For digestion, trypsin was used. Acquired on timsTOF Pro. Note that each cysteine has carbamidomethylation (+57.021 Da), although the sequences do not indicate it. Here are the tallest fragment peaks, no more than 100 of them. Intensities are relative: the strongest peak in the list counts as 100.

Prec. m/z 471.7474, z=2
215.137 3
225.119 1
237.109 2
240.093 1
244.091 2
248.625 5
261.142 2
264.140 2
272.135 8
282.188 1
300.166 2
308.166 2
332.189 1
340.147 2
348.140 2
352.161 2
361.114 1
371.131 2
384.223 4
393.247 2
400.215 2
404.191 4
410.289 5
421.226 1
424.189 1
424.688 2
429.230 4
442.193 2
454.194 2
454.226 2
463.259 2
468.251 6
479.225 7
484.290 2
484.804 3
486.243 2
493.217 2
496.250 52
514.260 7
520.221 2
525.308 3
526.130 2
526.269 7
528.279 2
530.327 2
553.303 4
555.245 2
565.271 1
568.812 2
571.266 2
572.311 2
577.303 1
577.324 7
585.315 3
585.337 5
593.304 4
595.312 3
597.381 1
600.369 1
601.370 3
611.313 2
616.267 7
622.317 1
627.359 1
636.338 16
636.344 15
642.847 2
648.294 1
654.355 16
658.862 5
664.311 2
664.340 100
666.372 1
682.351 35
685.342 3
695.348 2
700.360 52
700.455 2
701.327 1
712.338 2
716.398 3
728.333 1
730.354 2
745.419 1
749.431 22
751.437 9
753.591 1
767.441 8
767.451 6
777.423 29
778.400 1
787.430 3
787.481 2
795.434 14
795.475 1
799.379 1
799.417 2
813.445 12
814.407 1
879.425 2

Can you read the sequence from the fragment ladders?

The uncharged mass of the precursor at m/z 471.7474 (2+) is 941.480 Da.

y series, read from the C-terminus, starting from water plus a proton (19.018):
y2 261.142: +242.124 = a gap, perhaps E + L/I, or K + N
y4 429.230: +168.088 = a gap, perhaps A + P
y5 585.337: +156.107 = R
y6 700.360: +115.023 = D
y7 813.445: +113.085 = L/I
From: last y ion; to: whole peptide (MH+); difference: 129.04 = E

b series, read from the N-terminus, beginning at a proton (1.007):
b(n) 514.260: +513.253 = an unread stretch
b(n) 611.313: +97.053 = P
b(n) 682.351: +71.038 = A
b(n) 795.434: +113.083 = L/I
Step from the last b ion to MH+ less water: 129.04 = E

Matched to ELDRPALE, 941.482 Da calc. The mass differences alone cannot distinguish L from I.

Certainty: 99%
What each peak is:
664.340	b6-H2O
700.360	y6
496.250	b4-H2O
682.351	b6
777.423	b7-H2O
654.355	a6
795.434	b7
813.445	y7
767.441	a7
272.135	int(DR)
514.260	b4
585.337	y5
429.230	y4
593.304	b5-H2O
215.137	a2
611.313	b5
261.142	y2
340.147	b3-H2O
778.400	b7-NH3